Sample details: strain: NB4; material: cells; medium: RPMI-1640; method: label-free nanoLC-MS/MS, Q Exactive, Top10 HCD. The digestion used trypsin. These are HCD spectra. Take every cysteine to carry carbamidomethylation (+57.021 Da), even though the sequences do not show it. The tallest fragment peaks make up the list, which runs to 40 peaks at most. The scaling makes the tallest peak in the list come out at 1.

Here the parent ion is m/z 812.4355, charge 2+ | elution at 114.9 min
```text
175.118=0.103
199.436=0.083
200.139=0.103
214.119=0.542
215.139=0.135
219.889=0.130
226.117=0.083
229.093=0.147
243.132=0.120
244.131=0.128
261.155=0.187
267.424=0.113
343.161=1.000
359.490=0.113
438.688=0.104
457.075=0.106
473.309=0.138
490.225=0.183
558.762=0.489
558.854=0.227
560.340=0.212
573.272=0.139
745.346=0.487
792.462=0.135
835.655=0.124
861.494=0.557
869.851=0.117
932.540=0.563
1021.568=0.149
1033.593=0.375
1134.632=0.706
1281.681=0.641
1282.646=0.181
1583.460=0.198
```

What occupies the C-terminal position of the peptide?
Lysine, symbol K.

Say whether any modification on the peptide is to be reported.
Yes, it carries carbamylation on the N-terminus.

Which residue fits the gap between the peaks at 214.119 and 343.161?
The spacing of 129.042 matches glutamate (E), whose residue mass is 129.043.

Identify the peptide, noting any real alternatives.
[Carbamyl]-GIEFTTASTLSLVNK (0.99)

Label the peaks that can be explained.
b2 (214.119), internal-TL (215.139), internal-IE (243.132), y2-NH3 (244.131), y2 (261.155), b3 (343.161), y4 (473.309), b4 (490.225), y5 (560.340), b5-H2O (573.272), b7-H2O (745.346), y8 (861.494), y9 (932.540), y10 (1033.593), y11 (1134.632)